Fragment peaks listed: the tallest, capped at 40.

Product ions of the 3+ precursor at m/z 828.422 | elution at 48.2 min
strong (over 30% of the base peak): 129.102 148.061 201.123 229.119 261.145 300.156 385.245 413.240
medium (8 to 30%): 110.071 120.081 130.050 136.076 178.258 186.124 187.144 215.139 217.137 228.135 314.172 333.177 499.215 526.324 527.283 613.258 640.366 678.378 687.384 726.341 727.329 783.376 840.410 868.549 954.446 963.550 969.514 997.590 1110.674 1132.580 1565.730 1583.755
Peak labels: 130.050 -> y(1)-H2O; 148.061 -> y(1); 187.144 -> int TL-CO; 201.123 -> a(2); 215.139 -> int TL; 228.135 -> int IN; 229.119 -> b(2); 261.145 -> y(2); 300.156 -> b(3); 314.172 -> int EAI; 385.245 -> a(4); 413.240 -> b(4); 499.215 -> int PTNAD; 526.324 -> b(5); 640.366 -> b(6)
Ranking:
1) VEAIINPTNADIDLKDDLGNTLE: 0.90
Modifications: none | Chemical formula: C106H175N27O41 | Share of listed intensity explained: 53% | From protein: Isoform 2 of Core histone macro-H2A.1 (MACROH2A1, O75367-1) | Protein positions: 212-234 | Organism: Homo sapiens | Measured neutral mass: 2482.244 Da | Order not shown by the fragments: V1-E2, P7-T21

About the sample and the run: Material from Homo sapiens was analysed. Experimental condition: material: cell lysate affinity pull-down; extract: anti-HA pull-down. Peptides were generated by digestion with Glu-C. Spectra from Orbitrap Fusion Lumos, fragmentation method HCD.